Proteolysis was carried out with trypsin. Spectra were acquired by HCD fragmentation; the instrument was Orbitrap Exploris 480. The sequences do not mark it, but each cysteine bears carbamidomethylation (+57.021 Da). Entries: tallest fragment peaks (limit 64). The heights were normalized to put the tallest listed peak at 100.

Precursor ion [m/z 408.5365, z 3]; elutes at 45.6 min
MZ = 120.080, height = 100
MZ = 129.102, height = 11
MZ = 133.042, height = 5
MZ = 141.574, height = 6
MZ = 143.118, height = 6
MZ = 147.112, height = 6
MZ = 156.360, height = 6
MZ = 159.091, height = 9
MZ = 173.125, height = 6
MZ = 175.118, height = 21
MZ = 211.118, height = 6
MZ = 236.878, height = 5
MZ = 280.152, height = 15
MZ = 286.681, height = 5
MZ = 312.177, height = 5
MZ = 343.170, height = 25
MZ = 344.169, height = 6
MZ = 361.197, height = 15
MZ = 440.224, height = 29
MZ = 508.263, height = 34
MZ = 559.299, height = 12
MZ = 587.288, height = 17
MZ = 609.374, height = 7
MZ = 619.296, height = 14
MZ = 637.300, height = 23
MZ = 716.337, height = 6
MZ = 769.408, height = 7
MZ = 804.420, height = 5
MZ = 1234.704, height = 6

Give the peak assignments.
  175.12 y1
  361.20 y2
  508.26 y3
  637.30 y4
  343.17 b3
  440.22 b4
  587.29 b5
  716.34 b6
  344.17 y2-NH3
  619.30 y4-H2O
  211.12 b2-NH3
  559.30 a5
  120.08 imm. F
  159.09 imm. W

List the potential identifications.
#1 ARDPFEFWR | very strong, 99%

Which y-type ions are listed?
y1, y2, y3 and y4.